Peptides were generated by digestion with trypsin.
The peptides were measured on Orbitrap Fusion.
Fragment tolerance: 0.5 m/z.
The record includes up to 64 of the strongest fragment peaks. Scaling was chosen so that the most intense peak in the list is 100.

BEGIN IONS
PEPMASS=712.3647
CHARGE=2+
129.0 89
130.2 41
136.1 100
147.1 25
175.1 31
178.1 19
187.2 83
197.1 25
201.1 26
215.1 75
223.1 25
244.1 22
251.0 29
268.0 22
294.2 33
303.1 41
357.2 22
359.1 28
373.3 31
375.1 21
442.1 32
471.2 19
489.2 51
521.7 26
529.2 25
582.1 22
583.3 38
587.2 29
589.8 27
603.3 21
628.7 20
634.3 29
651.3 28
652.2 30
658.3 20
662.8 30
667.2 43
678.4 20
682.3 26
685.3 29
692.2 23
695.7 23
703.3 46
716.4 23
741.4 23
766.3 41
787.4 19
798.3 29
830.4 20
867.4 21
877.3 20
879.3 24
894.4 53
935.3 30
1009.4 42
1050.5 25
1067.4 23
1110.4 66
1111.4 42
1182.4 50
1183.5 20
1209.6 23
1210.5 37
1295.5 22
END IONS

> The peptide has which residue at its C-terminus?
Lysine, written K.

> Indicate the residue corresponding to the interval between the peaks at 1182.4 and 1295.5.
The separation is 113.1, consistent with leucine or isoleucine (L/I) at residue mass 113.1.

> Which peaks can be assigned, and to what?
129.0 is y1-H2O, 136.1 is immonium Y, 147.1 is y1, 303.1 is y3, 357.2 is b3, 471.2 is y4-H2O, 489.2 is y4, 529.2 is a5, 589.8 is b10++, 603.3 is y5, 658.3 is b6, 703.3 is precursor-H2O++, 766.3 is y6, 867.4 is y7, 935.3 is b8, 1050.5 is y9-NH3, 1067.4 is y9, 1182.4 is y10, 1183.5 is y10 13C, 1295.5 is y11

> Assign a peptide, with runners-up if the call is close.
KLDEATYNWGVK 99%

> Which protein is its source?
SPFH domain, Band 7 family protein (Tery_4181, Q10X38), residues 144 to 155.